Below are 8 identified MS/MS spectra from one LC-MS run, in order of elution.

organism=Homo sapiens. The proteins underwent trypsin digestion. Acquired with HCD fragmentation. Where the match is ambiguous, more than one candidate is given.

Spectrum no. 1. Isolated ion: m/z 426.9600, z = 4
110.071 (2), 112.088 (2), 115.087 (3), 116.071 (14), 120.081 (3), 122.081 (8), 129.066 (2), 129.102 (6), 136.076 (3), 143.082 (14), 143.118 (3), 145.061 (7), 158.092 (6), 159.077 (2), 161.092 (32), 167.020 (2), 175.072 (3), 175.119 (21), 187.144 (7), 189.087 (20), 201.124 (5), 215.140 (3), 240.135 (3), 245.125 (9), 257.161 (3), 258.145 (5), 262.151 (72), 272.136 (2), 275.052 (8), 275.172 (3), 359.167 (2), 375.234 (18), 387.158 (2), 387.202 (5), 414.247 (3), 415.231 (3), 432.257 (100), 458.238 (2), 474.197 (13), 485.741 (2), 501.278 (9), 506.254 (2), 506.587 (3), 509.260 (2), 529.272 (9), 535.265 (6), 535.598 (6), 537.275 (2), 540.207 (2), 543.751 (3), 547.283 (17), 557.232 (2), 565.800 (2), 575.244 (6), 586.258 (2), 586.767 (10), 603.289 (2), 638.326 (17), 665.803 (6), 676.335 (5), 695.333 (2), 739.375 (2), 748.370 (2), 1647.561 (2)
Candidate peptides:
* TSDRDLNRAEN(deam)GLSR (0.90)
Formula: C66H113N25O28
Neutral mass: 1703.811 Da
Ions assigned:
110.071 2 unknown
112.088 2 immonium R-NH3
115.087 3 unknown
116.071 14 unknown
120.081 3 unknown
122.081 8 unknown
129.066 2 unknown
129.102 6 unknown
136.076 3 unknown
143.082 14 unknown
143.118 3 unknown
145.061 7 unknown
158.092 6 y1-NH3
159.077 2 unknown
161.092 32 a2
167.020 2 unknown
175.072 3 unknown
175.119 21 y1
187.144 7 unknown
189.087 20 b2
201.124 5 int. LS
215.140 3 unknown
240.135 3 int. GLS-H2O
245.125 9 y2-NH3
257.161 3 unknown
258.145 5 int. GLS
262.151 72 y2
272.136 2 int. DR
275.052 8 unknown
275.172 3 unknown
359.167 2 int. SDR
375.234 18 y3
387.158 2 unknown
387.202 5 unknown
414.247 3 y4-H2O
415.231 3 y4-NH3
432.257 100 y4
458.238 2 unknown
474.197 13 int. SDRD
485.741 2 unknown
501.278 9 unknown
506.254 2 y13 3+
506.587 3 y13 3+ iso1
509.260 2 y9 2+
529.272 9 y5-H2O
535.265 6 y14 3+
535.598 6 y14 3+ iso1
537.275 2 unknown
540.207 2 unknown
543.751 3 unknown
547.283 17 y5
557.232 2 b5-H2O
565.800 2 y10 2+
575.244 6 b5
586.258 2 unknown
586.767 10 unknown
603.289 2 unknown
638.326 17 unknown
665.803 6 b12 2+
676.335 5 unknown
695.333 2 unknown
739.375 2 unknown
748.370 2 unknown
1647.561 2 unknown

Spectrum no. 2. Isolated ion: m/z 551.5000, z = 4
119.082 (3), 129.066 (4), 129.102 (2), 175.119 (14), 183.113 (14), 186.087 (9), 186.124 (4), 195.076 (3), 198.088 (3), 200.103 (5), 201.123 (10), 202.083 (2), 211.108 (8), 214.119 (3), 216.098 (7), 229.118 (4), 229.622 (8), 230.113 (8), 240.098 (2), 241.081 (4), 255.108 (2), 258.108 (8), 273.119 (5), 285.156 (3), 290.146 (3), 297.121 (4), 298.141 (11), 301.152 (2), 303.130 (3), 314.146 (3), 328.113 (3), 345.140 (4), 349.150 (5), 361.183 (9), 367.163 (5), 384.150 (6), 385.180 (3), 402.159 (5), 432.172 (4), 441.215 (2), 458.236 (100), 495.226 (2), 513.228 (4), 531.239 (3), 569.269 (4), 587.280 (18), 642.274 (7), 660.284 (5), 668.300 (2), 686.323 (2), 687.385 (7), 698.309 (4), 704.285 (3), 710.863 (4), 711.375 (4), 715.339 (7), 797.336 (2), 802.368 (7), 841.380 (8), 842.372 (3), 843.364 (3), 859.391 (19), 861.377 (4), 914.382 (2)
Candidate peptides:
* EVSSQESNAQANVGSQEPADR (0.99)
Formula: C86H139N29O39
Neutral mass: 2201.971 Da
Ions assigned:
119.082 3 unknown
129.066 4 unknown
129.102 2 unknown
175.119 14 y1
183.113 14 unknown
186.087 9 int. NA
186.124 4 int. NV-CO
195.076 3 unknown
198.088 3 int. SQ-H2O
200.103 5 int. AQ
201.123 10 a2
202.083 2 int. SN
211.108 8 b2-H2O
214.119 3 int. NV
216.098 7 int. SQ
229.118 4 b2
229.622 8 y4 2+
230.113 8 int. QE-CO
240.098 2 int. QE-H2O
241.081 4 unknown
255.108 2 unknown
258.108 8 int. QE
273.119 5 y2-NH3
285.156 3 int. ANV
290.146 3 y2
297.121 4 unknown
298.141 11 b3-H2O
301.152 2 unknown
303.130 3 int. SSQ
314.146 3 int. NAQ
328.113 3 unknown
345.140 4 int. SQE
349.150 5 unknown
361.183 9 y3
367.163 5 unknown
384.150 6 unknown
385.180 3 int. NAQA
402.159 5 int. ESNA
432.172 4 int. SSQE
441.215 2 unknown
458.236 100 y4
495.226 2 unknown
513.228 4 b5-H2O
531.239 3 b5
569.269 4 y5-H2O
587.280 18 y5
642.274 7 b6-H2O
660.284 5 b6
668.300 2 unknown
686.323 2 unknown
687.385 7 unknown
698.309 4 y6-NH3
704.285 3 unknown
710.863 4 unknown
711.375 4 unknown
715.339 7 y6
797.336 2 unknown
802.368 7 y7
841.380 8 y8-H2O
842.372 3 y8-NH3
843.364 3 unknown
859.391 19 y8
861.377 4 unknown
914.382 2 b9-H2O

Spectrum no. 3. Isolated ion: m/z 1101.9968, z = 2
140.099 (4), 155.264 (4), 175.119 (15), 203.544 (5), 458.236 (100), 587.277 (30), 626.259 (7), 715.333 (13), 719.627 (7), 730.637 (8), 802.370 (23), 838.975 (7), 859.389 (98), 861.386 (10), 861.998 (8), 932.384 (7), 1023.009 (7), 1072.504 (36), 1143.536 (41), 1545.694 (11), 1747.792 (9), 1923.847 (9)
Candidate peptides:
* EVSSQESNAQANVGSQEPADR (0.90)
Formula: C86H139N29O39
Neutral mass: 2201.979 Da
Ions assigned:
140.099 4 unknown
155.264 4 unknown
175.119 15 y1
203.544 5 unknown
458.236 100 y4
587.277 30 y5
626.259 7 unknown
715.333 13 y6
719.627 7 unknown
730.637 8 unknown
802.370 23 y7
838.975 7 unknown
859.389 98 y8
861.386 10 unknown
861.998 8 unknown
932.384 7 b9
1023.009 7 unknown
1072.504 36 y10
1143.536 41 y11
1545.694 11 unknown
1747.792 9 unknown
1923.847 9 unknown

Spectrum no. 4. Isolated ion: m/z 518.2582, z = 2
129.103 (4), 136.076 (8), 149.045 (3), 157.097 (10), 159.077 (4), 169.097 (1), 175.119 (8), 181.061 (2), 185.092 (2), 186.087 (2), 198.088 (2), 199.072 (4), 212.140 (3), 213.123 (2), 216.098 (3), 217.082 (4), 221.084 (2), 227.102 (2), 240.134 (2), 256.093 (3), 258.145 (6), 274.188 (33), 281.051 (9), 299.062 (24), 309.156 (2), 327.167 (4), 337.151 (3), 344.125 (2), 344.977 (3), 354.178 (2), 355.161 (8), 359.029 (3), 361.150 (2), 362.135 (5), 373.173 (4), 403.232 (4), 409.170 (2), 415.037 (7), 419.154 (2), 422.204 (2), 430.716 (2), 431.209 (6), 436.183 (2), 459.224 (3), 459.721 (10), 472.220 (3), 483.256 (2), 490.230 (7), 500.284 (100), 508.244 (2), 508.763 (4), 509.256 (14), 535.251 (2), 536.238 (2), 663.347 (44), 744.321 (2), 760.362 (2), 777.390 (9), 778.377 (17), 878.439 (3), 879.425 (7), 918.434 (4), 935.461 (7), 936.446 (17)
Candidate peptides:
* VGTN(deam)YPEVR (0.99)
Formula: C45H70N12O16
Neutral mass: 1034.502 Da
Ions assigned:
129.103 4 a2
136.076 8 immonium Y
149.045 3 unknown
157.097 10 b2
159.077 4 int. GT
169.097 1 unknown
175.119 8 y1
181.061 2 unknown
185.092 2 unknown
186.087 2 unknown
198.088 2 unknown
199.072 4 int. TN(deam)-H2O
212.140 3 unknown
213.123 2 unknown
216.098 3 unknown
217.082 4 int. TN(deam)
221.084 2 unknown
227.102 2 int. PE
240.134 2 b3-H2O
256.093 3 unknown
258.145 6 b3
274.188 33 y2
281.051 9 unknown
299.062 24 unknown
309.156 2 unknown
327.167 4 unknown
337.151 3 unknown
344.125 2 unknown
344.977 3 unknown
354.178 2 unknown
355.161 8 b4-H2O
359.029 3 unknown
361.150 2 unknown
362.135 5 unknown
373.173 4 b4
403.232 4 y3
409.170 2 unknown
415.037 7 unknown
419.154 2 unknown
422.204 2 unknown
430.716 2 unknown
431.209 6 y7-H2O 2+
436.183 2 unknown
459.224 3 unknown
459.721 10 y8-H2O 2+
472.220 3 unknown
483.256 2 y4-NH3
490.230 7 unknown
500.284 100 y4
508.244 2 a5
508.763 4 unknown
509.256 14 prec-H2O 2+
535.251 2 unknown
536.238 2 b5
663.347 44 y5
744.321 2 b7-H2O
760.362 2 y6-H2O
777.390 9 unknown
778.377 17 y6
878.439 3 unknown
879.425 7 y7
918.434 4 y8-H2O
935.461 7 unknown
936.446 17 y8

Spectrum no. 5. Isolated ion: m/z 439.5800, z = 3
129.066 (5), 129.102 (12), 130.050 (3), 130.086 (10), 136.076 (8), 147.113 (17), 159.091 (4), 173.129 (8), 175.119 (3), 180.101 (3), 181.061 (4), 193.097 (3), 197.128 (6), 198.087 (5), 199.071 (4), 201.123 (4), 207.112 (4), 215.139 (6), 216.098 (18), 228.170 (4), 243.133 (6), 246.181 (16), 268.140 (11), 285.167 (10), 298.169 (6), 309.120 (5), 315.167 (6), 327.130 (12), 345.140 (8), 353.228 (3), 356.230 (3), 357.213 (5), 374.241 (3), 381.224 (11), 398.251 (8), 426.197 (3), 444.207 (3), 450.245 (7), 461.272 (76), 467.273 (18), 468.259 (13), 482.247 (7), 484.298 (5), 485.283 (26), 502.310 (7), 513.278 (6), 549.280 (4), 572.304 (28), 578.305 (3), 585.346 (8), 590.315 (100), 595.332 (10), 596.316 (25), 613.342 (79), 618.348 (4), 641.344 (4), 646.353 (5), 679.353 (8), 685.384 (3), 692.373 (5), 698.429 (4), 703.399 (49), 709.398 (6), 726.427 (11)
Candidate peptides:
* QRLSQLESQVK with an M+1 precursor (0.90)
Formula: C55H98N18O19
Neutral mass: 1315.718 Da (M+1 peak)
Ions assigned:
129.066 5 unknown
129.102 12 y1-H2O
130.050 3 unknown
130.086 10 y1-NH3
136.076 8 unknown
147.113 17 y1
159.091 4 unknown
173.129 8 int. LS-CO
175.119 3 unknown
180.101 3 unknown
181.061 4 unknown
193.097 3 unknown
197.128 6 unknown
198.087 5 int. SQ-H2O
199.071 4 unknown
201.123 4 int. LS
207.112 4 unknown
215.139 6 int. LE-CO
216.098 18 int. SQ
228.170 4 y2-H2O
243.133 6 int. LE
246.181 16 y2
268.140 11 b2-NH3
285.167 10 b2
298.169 6 b5-H2O 2+
309.120 5 unknown
315.167 6 int. SQV
327.130 12 int. ESQ-H2O
345.140 8 int. ESQ
353.228 3 unknown
356.230 3 y3-H2O
357.213 5 y3-NH3
374.241 3 y3
381.224 11 b3-NH3
398.251 8 b3
426.197 3 unknown
444.207 3 int. ESQV
450.245 7 unknown
461.272 76 y4
467.273 18 b4-H2O
468.259 13 b4-NH3
482.247 7 unknown
484.298 5 unknown
485.283 26 b4
502.310 7 unknown
513.278 6 unknown
549.280 4 unknown
572.304 28 y5-H2O
578.305 3 unknown
585.346 8 a5
590.315 100 y5
595.332 10 b5-H2O
596.316 25 b5-NH3
613.342 79 b5
618.348 4 unknown
641.344 4 unknown
646.353 5 unknown
679.353 8 unknown
685.384 3 y6-H2O
692.373 5 unknown
698.429 4 a6
703.399 49 y6
709.398 6 b6-NH3
726.427 11 b6

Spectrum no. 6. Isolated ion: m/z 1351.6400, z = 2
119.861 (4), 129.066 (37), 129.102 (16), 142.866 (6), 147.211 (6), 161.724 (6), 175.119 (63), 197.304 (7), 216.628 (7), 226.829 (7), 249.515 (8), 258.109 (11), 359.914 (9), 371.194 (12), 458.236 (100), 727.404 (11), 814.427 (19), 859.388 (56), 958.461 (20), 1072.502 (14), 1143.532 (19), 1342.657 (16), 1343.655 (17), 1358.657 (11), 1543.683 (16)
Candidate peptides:
* GAELKEVSSQESNAQANVGSQEPADR with an M+1 precursor (0.90)
Formula: C108H177N35O46
Neutral mass: 2701.265 Da (M+1 peak)
Ions assigned:
119.861 4 unknown
129.066 37 b2
129.102 16 unknown
142.866 6 unknown
147.211 6 unknown
161.724 6 unknown
175.119 63 y1
197.304 7 unknown
216.628 7 unknown
226.829 7 unknown
249.515 8 unknown
258.109 11 b3
359.914 9 unknown
371.194 12 b4
458.236 100 y4
727.404 11 b7
814.427 19 b8
859.388 56 y8
958.461 20 y9
1072.502 14 y10
1143.532 19 y11
1342.657 16 y13
1343.655 17 y13 iso1
1358.657 11 unknown
1543.683 16 y15

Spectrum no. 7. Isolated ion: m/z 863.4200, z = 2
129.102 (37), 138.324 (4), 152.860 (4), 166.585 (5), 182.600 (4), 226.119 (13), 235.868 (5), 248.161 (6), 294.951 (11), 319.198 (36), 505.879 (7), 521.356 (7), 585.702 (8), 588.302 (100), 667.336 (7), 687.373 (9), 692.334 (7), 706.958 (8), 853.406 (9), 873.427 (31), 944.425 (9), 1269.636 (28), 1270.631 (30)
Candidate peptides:
* (ac)-GGGDKPLADGEVPGDATK (0.90)
Formula: C72H116N20O29
Neutral mass: 1724.825 Da
Ions assigned:
129.102 37 y1-H2O
138.324 4 unknown
152.860 4 unknown
166.585 5 unknown
182.600 4 unknown
226.119 13 unknown
235.868 5 unknown
248.161 6 y2
294.951 11 unknown
319.198 36 y3
505.879 7 unknown
521.356 7 unknown
585.702 8 unknown
588.302 100 y6
667.336 7 b7
687.373 9 y7
692.334 7 unknown
706.958 8 unknown
853.406 9 b9
873.427 31 y9
944.425 9 unknown
1269.636 28 y13
1270.631 30 y13 iso1

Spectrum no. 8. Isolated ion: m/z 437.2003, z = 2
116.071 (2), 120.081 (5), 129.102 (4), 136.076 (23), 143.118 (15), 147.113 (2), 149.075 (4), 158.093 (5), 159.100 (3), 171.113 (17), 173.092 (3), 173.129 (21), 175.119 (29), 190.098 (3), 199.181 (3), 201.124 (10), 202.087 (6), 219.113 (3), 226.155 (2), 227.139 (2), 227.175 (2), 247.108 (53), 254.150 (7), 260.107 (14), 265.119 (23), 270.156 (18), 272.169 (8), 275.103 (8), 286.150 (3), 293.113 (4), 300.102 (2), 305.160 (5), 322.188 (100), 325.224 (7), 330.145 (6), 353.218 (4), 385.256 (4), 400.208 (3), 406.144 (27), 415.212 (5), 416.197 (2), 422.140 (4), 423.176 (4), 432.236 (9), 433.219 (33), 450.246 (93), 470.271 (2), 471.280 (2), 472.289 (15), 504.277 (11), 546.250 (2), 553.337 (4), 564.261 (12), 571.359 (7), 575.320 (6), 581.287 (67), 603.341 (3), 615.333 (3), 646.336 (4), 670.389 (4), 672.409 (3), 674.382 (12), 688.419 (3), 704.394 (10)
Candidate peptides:
* Q(deam)YMQFR (0.95)
Formula: C39H56N10O11S
Neutral mass: 872.386 Da
Ions assigned:
116.071 2 unknown
120.081 5 immonium F
129.102 4 unknown
136.076 23 immonium Y
143.118 15 unknown
147.113 2 unknown
149.075 4 unknown
158.093 5 y1-NH3
159.100 3 unknown
171.113 17 unknown
173.092 3 unknown
173.129 21 unknown
175.119 29 y1
190.098 3 unknown
199.181 3 unknown
201.124 10 unknown
202.087 6 unknown
219.113 3 unknown
226.155 2 unknown
227.139 2 unknown
227.175 2 unknown
247.108 53 unknown
254.150 7 unknown
260.107 14 int. MQ
265.119 23 a2
270.156 18 unknown
272.169 8 unknown
275.103 8 b2-H2O
286.150 3 unknown
293.113 4 b2
300.102 2 unknown
305.160 5 y2-NH3
322.188 100 y2
325.224 7 unknown
330.145 6 unknown
353.218 4 unknown
385.256 4 unknown
400.208 3 unknown
406.144 27 b3-H2O
415.212 5 unknown
416.197 2 unknown
422.140 4 unknown
423.176 4 unknown
432.236 9 y3-H2O
433.219 33 y3-NH3
450.246 93 y3
470.271 2 unknown
471.280 2 unknown
472.289 15 unknown
504.277 11 unknown
546.250 2 unknown
553.337 4 unknown
564.261 12 y4-NH3
571.359 7 unknown
575.320 6 unknown
581.287 67 y4
603.341 3 unknown
615.333 3 unknown
646.336 4 unknown
670.389 4 unknown
672.409 3 unknown
674.382 12 unknown
688.419 3 unknown
704.394 10 unknown